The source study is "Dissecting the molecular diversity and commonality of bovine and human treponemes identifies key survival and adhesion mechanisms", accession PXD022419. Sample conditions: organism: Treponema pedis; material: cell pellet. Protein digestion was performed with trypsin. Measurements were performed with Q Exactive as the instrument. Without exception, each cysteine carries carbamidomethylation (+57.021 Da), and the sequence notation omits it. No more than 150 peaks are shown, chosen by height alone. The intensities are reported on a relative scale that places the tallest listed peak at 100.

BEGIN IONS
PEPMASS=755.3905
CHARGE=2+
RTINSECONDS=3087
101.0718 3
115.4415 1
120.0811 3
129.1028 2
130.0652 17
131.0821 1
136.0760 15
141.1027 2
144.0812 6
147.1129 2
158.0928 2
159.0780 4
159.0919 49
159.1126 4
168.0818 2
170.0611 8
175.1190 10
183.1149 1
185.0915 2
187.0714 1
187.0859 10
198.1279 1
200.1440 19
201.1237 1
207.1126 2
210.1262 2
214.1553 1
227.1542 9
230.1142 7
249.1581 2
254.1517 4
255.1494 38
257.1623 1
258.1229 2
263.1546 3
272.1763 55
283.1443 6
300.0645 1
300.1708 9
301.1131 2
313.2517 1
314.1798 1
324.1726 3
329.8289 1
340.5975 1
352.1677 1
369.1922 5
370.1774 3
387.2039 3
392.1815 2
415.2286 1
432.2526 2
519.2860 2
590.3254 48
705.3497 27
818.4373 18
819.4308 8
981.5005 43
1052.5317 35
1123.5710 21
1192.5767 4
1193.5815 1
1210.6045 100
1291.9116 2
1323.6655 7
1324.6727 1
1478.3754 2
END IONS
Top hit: WLSAAYIDASTGVR 99%
Modified residues: none
Calculated monoisotopic mass: 1508.7623 Da
Matched intensity: 71%
Bonds covered: 10 of 13
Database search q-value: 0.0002
Protein: Lipoprotein (TPE_2481, S6A1W7)
Position in protein: 362-375
Neutral mass: 1508.766 Da
Order not fixed by the main ion series: W1-L2, T11-V13
Assignments:
| m/z | ion |
|---|---|
| 1210.6045 | y12 |
| 272.1763 | a2 |
| 159.0919 | imm. W |
| 590.3254 | y6 |
| 981.5005 | y9 |
| 1052.5317 | y10 |
| 705.3497 | y7 |
| 1123.5710 | y11 |
| 818.4373 | y8 |
| 136.0760 | imm. Y |
| 175.1190 | y1 |
| 300.1708 | b2 |
| 230.1142 | int(SAA) |
| 369.1922 | b3-H2O |
| 159.0780 | int(SA) |
| 387.2039 | b3 |
| 432.2526 | y4 |
| 158.0928 | y1-NH3 |
| 519.2860 | y5 |
| 392.1815 | int(YID) |
| 415.2286 | y4-NH3 |
| 201.1237 | int(LS) |
| 131.0821 | int(SA-CO) |
| 314.1798 | y3-NH3 |
| 187.0714 | int(DA) |
| 257.1623 | y2-NH3 |